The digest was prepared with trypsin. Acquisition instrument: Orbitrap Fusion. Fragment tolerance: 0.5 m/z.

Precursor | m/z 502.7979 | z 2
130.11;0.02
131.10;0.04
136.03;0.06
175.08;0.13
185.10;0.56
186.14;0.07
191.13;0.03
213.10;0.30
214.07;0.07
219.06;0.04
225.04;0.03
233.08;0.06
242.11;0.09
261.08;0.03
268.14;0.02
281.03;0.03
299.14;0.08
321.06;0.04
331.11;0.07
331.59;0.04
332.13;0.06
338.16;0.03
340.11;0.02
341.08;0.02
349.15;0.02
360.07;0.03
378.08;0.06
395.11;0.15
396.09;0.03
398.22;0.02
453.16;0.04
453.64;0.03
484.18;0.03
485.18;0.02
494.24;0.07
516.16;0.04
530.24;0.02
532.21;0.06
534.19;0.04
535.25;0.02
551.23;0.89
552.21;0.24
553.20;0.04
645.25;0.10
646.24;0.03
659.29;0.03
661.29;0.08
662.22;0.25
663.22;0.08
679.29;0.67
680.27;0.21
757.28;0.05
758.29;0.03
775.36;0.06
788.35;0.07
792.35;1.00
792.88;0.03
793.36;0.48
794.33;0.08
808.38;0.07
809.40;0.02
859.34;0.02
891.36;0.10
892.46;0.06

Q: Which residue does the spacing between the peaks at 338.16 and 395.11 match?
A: Between the peaks lies a gap of 56.95, matching glycine (G), for which the residue mass is 57.02.

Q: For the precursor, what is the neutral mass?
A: From (m/z − 1.00728) × 2 we get 1003.581 Da.

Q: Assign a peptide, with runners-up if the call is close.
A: LVIQGVGYR
ID confidence: firm

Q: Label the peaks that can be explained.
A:
| m/z | ion |
|---|---|
| 136.03 | imm. Y |
| 175.08 | y1+ |
| 185.10 | a2+ |
| 213.10 | b2+ |
| 321.06 | y2-NH3+ |
| 338.16 | y2+ |
| 378.08 | y3-NH3+ |
| 395.11 | y3+ |
| 396.09 | y3+ isotope |
| 534.19 | y5-NH3+ |
| 551.23 | y5+ |
| 552.21 | y5+ isotope |
| 661.29 | y6-H2O+ |
| 662.22 | y6-NH3+ |
| 663.22 | y6-NH3+ isotope |
| 679.29 | y6+ |
| 680.27 | y6+ isotope |
| 775.36 | y7-NH3+ |
| 792.35 | y7+ |
| 891.36 | y8+ |
| 892.46 | y8+ isotope |

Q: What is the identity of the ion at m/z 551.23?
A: For m/z 551.23, the assignment is y5+: the last 5 residues (GVGYR), charge 1+.